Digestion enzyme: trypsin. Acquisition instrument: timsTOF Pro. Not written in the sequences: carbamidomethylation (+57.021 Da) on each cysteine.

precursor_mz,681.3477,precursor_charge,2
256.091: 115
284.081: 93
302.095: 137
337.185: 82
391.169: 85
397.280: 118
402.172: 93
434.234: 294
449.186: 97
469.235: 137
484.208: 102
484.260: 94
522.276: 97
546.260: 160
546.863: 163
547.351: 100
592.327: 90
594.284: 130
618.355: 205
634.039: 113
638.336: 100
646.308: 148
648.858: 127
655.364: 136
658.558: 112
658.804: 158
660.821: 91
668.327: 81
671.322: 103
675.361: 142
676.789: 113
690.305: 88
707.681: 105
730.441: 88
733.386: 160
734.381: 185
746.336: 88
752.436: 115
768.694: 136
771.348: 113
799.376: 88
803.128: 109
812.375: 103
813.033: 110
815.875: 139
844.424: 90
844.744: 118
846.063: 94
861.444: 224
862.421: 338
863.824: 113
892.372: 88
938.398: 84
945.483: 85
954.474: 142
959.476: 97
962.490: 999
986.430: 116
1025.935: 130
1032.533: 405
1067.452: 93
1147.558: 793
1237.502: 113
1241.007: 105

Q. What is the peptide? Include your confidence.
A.
1) TIDGLEDALTSAR, secure

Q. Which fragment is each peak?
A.
| m/z | ion |
|---|---|
| 434.234 | y4 |
| 618.355 | y6 |
| 733.386 | y7 |
| 844.424 | y8-18 |
| 862.421 | y8 |
| 1032.533 | y10 |
| 1147.558 | y11 |

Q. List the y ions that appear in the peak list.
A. y4, y6, y7, y8, y10 and y11.

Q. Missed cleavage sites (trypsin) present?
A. No site was missed.

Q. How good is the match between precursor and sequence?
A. With a calculated m/z of 681.3490, the error comes to -1.9 ppm.

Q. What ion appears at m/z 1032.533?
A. It is y10 at m/z 1032.533: the last 10 residues (GLEDALTSAR), charge 1+.